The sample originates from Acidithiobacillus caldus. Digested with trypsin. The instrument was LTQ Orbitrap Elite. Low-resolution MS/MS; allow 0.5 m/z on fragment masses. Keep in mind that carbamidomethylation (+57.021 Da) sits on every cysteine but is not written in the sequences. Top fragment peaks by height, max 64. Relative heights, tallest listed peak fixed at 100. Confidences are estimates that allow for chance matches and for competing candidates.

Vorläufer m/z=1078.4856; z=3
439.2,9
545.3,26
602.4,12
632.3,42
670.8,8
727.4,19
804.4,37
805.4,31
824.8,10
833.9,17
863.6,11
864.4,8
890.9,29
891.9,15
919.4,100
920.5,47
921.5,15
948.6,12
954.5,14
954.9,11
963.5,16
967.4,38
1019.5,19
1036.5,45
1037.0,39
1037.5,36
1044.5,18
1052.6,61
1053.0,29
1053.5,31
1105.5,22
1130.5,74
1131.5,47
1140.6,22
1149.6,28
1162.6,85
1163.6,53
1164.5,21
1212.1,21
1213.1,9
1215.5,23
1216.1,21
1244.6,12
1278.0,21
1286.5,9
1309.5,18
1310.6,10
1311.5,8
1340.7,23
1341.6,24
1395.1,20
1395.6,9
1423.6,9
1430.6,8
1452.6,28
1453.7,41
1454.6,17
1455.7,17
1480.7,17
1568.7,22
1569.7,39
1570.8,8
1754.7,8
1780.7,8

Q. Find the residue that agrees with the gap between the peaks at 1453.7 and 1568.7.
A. A residue mass of 115.0, that of aspartate (D), matches the observed gap of 115.0.

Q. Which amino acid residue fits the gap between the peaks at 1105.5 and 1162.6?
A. They sit 57.1 apart, and that matches glycine (G) (residue mass 57.0).

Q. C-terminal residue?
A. Arginine, symbol R.

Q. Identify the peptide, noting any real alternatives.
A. MAQDFSMRYPLIDGQGNFGSVDGDSPAAMR
ID confidence: 99%
Not ruled out: none close

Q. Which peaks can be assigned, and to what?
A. 919.4 -> y9+, 1162.6 -> y12+, 1130.5 -> b9+, 1052.6 -> y21++, 1163.6 -> y12+ isotope, 920.5 -> y9+ isotope, 1131.5 -> b9+ isotope, 1036.5 -> b18++, 632.3 -> y6+, 1453.7 -> b12+, 967.4 -> b8+, 804.4 -> y8+, 890.9 -> y18++, 1452.6 -> y27++, 545.3 -> y5+, 1341.6 -> b11+ isotope, 1340.7 -> b11+, 1215.5 -> b22++, 1105.5 -> y11+, 1568.7 -> b13+, 1278.0 -> y24++, 1212.1 -> y23++, 727.4 -> b12++, 1309.5 -> y13+, 1455.7 -> b28-H2O++, 1480.7 -> y15+, 1454.6 -> b12+ isotope, 833.9 -> y17++, 1310.6 -> y13+ isotope, 1423.6 -> y14+, 1780.7 -> y18+, 670.8 -> b11++

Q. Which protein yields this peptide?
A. DNA gyrase subunit A (gyrA, A0A1E7YNE4), residues 92 to 121.

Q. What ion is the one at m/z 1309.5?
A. The peak at m/z 1309.5 belongs to y13+, i.e. the last 13 residues (FGSVDGDSPAAMR), charge 1+.

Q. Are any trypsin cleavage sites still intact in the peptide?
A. Yes, 1: after R8.